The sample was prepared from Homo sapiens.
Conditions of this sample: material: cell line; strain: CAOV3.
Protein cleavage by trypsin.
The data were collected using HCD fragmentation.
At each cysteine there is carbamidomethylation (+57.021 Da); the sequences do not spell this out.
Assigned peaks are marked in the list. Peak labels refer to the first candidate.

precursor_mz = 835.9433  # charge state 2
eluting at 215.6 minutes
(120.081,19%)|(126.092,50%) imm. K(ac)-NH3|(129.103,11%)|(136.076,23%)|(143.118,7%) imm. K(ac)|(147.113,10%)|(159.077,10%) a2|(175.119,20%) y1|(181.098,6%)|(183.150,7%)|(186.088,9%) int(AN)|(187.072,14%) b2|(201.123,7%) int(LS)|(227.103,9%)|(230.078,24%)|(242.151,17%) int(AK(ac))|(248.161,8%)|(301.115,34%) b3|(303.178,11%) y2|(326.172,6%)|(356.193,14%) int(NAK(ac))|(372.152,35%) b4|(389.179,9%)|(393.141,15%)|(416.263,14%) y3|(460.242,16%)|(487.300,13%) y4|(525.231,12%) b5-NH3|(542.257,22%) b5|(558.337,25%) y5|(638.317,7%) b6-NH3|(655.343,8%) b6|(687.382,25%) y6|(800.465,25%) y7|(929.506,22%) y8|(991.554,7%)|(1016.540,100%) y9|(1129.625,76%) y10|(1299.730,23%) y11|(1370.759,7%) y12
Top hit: DANAK(ac)LSELEAALQR (prob. 99%)
PTMs: acetylation on K5 | Formula: C70H119N21O26 | Monoisotopic mass: 1669.8635 Da | Precursor error: +5.1 ppm | Explained intensity: 78% | Bonds covered: 13 of 14 | From protein: Keratin, type II cytoskeletal 8 (KRT8, P05787) | Taxon: Homo sapiens | Measured neutral mass: 1669.872 Da | Order not shown by the fragments: D1-A2